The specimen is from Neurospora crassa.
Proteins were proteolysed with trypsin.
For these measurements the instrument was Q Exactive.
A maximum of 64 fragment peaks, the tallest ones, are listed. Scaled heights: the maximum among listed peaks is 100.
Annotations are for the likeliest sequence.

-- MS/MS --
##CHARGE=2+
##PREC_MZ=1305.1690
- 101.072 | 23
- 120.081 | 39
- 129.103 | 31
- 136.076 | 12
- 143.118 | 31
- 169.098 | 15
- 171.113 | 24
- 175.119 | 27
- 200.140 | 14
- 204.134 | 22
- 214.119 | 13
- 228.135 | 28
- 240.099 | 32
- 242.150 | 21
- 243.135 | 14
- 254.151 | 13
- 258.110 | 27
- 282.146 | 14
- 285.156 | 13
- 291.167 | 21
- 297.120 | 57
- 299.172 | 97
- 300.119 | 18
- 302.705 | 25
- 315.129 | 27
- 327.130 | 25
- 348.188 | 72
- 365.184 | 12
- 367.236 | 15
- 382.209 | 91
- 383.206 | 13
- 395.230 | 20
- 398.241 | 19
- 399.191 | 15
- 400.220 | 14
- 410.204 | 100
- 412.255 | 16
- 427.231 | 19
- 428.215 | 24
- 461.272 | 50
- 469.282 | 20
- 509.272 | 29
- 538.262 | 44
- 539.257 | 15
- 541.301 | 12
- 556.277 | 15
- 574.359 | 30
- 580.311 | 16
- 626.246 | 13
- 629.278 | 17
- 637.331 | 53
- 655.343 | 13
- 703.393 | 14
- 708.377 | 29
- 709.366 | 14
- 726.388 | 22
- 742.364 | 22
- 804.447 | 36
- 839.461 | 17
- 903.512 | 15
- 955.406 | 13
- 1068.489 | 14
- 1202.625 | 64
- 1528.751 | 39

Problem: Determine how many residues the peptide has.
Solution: Its length is 25 residues.

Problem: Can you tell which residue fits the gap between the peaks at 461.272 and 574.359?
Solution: The gap amounts to 113.087; the matching residue is leucine or isoleucine (L/I) at residue mass 113.084.

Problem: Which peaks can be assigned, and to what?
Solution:
204.134 → y2+ +GK
291.167 → y3+ +S
348.188 → y4+ +G
461.272 → y5+ +I
574.359 → y6+ +I
703.393 → y7+ +E
804.447 → y8+ +T
903.512 → y9+ +V
1202.625 → y12+ +PSD
1528.751 → y15+ +PND
258.110 → b2+ +EQ
315.129 → b3+ +G
428.215 → b4+ +I
556.277 → b5+ +Q
655.343 → b6+ +V
726.388 → b7+ +A
839.461 → b8+ +L
129.103 → y1-H2O+
240.099 → b2-H2O+
297.120 → b3-H2O+
410.204 → b4-H2O+
538.262 → b5-H2O+
637.331 → b6-H2O+
708.377 → b7-H2O+
400.220 → a4+
143.118 → internal-GI-CO
171.113 → internal-GI
200.140 → internal-QV-CO
228.135 → internal-QV
242.150 → internal-IQ
243.135 → internal-LE
299.172 → internal-QGI
300.119 → internal-DPS
327.130 → internal-PND
398.241 → internal-GIQV
399.191 → internal-PSDV
412.255 → internal-IQVA
427.231 → internal-QGIQ
626.246 → internal-PNDPSD
629.278 → internal-PSDVTE
101.072 → immonium Q

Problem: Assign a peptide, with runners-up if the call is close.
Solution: EQGIQVALLEPNDPSDVTEIIGSGK
Estimated confidence: 0.99

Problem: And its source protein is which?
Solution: 4-amino-5-hydroxymethyl-2-methylpyrimidine phosphate synthase (nmt-1, A7UXC1), residues 32 to 56.